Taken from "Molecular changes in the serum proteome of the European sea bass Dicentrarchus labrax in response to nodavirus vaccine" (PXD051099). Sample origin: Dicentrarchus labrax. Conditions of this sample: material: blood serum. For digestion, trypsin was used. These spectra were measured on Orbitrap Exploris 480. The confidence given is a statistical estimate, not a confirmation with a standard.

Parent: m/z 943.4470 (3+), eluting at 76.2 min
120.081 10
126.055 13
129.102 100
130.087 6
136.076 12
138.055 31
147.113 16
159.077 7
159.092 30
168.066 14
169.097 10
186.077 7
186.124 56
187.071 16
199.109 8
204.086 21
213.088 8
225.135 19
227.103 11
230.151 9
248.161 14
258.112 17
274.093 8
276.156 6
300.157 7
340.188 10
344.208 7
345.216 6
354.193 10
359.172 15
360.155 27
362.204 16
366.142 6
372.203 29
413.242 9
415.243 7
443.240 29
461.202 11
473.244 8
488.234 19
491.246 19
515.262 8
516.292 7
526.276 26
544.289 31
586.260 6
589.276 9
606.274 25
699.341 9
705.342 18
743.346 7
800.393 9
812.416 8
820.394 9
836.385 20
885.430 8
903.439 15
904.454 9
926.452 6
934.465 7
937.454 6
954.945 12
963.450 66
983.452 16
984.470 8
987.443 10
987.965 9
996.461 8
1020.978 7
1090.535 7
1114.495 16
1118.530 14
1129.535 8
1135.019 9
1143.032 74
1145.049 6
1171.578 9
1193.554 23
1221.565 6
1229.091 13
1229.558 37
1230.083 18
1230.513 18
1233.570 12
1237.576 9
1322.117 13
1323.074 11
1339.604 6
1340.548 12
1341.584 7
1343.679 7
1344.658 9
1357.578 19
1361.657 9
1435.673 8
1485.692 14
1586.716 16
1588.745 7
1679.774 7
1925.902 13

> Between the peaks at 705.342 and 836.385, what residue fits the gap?
A gap of 131.043 fits methionine (M), residue mass 131.040.

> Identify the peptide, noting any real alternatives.
GKWATPFDPELTKQDMFMVDENTK
Match probability: 99%

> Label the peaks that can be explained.
immonium F = 120.081, y1-H2O = 129.102, y1-NH3 = 130.087, y1 = 147.113, immonium W = 159.092, b2-NH3 = 169.097, b2 = 186.124, TP internal = 199.109, DP internal = 213.088, PE internal = 227.103, y2-H2O = 230.151, y2 = 248.161, PEL internal = 340.188, a3 = 344.208, b3-H2O = 354.193, WAT internal = 359.172, PFD internal = 360.155, y3 = 362.204, b3 = 372.203, a4 = 415.243, b4 = 443.240, TPFD internal = 461.202, y4 = 491.246, a5 = 516.292, b5-H2O = 526.276, b5 = 544.289, y5 = 606.274, PFDPEL internal = 699.341, y6 = 705.342, y12++ = 743.346, y7 = 836.385, b8-H2O = 885.430, b8 = 903.439, parent-H2O+++ = 937.454, y16-NH3++ = 954.945, y16++ = 963.450, y8 = 983.452, y17++ = 1020.978, y9 = 1114.495, b10 = 1129.535, y19++ = 1143.032, y20++ = 1193.554, y22++ = 1322.117, y11-NH3 = 1340.548, b12 = 1343.679, y11 = 1357.578, y13 = 1586.716, y16 = 1925.902